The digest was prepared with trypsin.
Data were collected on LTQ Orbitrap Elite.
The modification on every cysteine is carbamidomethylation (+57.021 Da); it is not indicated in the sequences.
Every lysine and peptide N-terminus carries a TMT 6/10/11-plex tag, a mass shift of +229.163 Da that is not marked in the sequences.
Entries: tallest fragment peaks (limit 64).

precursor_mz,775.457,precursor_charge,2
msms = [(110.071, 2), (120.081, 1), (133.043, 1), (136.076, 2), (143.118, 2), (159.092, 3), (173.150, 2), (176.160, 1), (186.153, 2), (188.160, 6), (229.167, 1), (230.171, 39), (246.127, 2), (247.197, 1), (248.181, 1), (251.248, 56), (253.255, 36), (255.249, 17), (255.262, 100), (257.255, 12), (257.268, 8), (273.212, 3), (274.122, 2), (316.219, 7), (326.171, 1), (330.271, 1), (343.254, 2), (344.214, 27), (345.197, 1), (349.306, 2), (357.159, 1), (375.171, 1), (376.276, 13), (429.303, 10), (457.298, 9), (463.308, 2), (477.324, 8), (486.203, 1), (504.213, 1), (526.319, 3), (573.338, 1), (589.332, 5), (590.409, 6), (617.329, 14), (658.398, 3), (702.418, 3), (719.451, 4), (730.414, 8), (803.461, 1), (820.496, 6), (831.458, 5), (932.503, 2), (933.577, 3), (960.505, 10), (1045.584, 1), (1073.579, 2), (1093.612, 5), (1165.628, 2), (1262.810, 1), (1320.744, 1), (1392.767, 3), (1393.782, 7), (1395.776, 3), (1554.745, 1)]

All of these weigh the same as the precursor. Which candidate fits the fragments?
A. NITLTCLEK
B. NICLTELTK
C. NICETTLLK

It is B, NICLTELTK.

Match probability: 99%
Peak annotations: 376.276 = y1, 477.324 = y2, 590.409 = y3, 719.451 = y4, 820.496 = y5, 933.577 = y6, 1093.612 = y7, 344.214 = b1, 457.298 = b2, 617.329 = b3, 730.414 = b4, 831.458 = b5, 960.505 = b6, 1073.579 = b7, 702.418 = y4-NH3, 316.219 = a1, 429.303 = a2, 589.332 = a3, 803.461 = a5, 932.503 = a6, 357.159 = internal CLT-H2O, 375.171 = internal CLT, 504.213 = internal CLTE, 133.043 = imm. C(cam), 230.171 = cleaved tag